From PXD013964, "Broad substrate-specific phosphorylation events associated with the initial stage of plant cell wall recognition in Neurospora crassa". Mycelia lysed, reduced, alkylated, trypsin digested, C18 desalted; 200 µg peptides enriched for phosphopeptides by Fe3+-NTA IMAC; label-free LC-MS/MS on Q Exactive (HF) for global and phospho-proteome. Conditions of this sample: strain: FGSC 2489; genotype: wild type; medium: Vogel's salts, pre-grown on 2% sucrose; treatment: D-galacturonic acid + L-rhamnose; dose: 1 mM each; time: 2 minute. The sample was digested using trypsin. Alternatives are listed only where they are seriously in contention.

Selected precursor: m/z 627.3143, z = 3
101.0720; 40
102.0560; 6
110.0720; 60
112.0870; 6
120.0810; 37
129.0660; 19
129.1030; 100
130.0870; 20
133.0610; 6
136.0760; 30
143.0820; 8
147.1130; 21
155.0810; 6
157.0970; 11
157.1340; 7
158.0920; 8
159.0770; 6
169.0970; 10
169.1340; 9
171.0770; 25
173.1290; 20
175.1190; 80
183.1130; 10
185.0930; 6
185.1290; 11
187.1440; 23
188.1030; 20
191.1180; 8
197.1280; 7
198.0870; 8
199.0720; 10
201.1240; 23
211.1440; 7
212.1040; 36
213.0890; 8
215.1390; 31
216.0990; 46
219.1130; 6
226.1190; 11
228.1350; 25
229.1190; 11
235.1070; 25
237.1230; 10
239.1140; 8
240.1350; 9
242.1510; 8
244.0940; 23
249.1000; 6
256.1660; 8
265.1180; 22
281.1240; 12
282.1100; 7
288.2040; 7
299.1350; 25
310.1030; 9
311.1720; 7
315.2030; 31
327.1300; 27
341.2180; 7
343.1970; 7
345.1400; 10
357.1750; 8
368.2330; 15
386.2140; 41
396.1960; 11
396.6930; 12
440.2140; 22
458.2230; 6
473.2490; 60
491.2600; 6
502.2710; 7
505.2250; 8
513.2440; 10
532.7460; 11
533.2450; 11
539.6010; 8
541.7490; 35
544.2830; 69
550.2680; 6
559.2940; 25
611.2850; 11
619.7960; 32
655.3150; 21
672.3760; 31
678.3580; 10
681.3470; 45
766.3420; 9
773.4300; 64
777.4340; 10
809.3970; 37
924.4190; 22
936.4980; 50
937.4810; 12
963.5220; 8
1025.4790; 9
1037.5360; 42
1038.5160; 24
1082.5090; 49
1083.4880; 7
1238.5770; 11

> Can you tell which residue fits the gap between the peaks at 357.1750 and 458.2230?
That is a gap of 101.0480, so it matches threonine (T) (residue mass 101.0477).

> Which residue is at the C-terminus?
R = arginine.

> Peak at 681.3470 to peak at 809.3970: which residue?
The gap is 128.0500, which matches glutamine (Q), residue mass 128.0586.

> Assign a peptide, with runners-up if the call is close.
IDQTLAGVGTDQHASPNR
ID confidence: high
Close rivals: n/a

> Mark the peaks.
y1 (175.1190); y3 (386.2140); y4 (473.2490); y4(2+) (237.1230); y5 (544.2830); y6 (681.3470); y7 (809.3970); y8 (924.4190); y9 (1025.4790); y9(2+) (513.2440); y10 (1082.5090); y10(2+) (541.7490); y12 (1238.5770); y12(2+) (619.7960); y13(2+) (655.3150); b2 (229.1190); b3 (357.1750); b4 (458.2230); y1-NH3 (158.0920); y7-H2O(2+) (396.1960); y7-NH3(2+) (396.6930); y10-H2O(2+) (532.7460); y10-NH3(2+) (533.2450); y12-NH3(2+) (611.2850); b4-H2O (440.2140); a2 (201.1240); int. AGV (228.1350); int. LAG (242.1510); int. SPN-H2O (281.1240); int. SPN (299.1350); int. DQT-H2O (327.1300); int. LAGV (341.2180); int. QTL (343.1970); int. DQT (345.1400); imm(Q) (101.0720); imm(H) (110.0720); imm(R-NH3) (112.0870)

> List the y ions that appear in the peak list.
y1, y3, y4, y5, y6, y7, y8, y9, y10, y12 and y13.

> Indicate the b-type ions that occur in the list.
b2, b3 and b4.

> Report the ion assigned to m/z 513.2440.
Peak at m/z 513.2440, assigned y9(2+): the last 9 residues (TDQHASPNR), charge 2+.